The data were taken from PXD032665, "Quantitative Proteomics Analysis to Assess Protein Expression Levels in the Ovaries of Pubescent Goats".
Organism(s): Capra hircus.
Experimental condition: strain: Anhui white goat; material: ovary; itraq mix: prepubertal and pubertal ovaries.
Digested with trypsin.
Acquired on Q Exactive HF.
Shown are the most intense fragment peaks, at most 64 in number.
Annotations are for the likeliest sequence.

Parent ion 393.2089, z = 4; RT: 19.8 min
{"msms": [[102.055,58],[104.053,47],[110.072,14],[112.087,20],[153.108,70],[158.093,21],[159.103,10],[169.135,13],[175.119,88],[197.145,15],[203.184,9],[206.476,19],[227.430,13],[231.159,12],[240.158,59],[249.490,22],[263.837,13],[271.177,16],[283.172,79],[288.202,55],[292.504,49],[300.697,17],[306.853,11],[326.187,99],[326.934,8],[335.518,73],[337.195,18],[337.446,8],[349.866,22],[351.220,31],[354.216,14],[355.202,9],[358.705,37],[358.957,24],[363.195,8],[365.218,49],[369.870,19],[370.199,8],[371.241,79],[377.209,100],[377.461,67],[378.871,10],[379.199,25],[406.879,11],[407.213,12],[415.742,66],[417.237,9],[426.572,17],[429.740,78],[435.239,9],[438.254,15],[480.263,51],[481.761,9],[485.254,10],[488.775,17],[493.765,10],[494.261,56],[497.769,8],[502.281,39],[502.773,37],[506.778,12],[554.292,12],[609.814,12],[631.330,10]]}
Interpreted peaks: precursor-64^4 at 377.209, y(1) at 175.119, y(3)-64 at 371.241, b(4)-17^2 at 429.740, b(5)^3 at 335.518, precursor-64^4 isotope at 377.461, imm. E at 102.055, b(5)-17^2 at 494.261, y(2) at 288.202, b(4)^3 at 292.504, b(3)-17^2 at 365.218, imm. M at 104.053, y(4)-64 at 502.281, b(5)^2 at 502.773, b(6)^3 at 379.199, b(3)^3 at 249.490, y(1)-17 at 158.093, imm. R-17 at 112.087, b(2)^3 at 206.476, b(2)-17^2 at 300.697, y(2)-17 at 271.177, b(4)^2 at 438.254, b(1)^2 at 231.159, b(5)-18^2 at 493.765, y(3) at 435.239
Peptide call: [iTRAQ8plex]-RREEEMM[Oxidation]IR
How sure: low
Could also be: [iTRAQ8plex]-RREEEM[Oxidation]MIR [low]
Positional isomers that this scan does not fully resolve.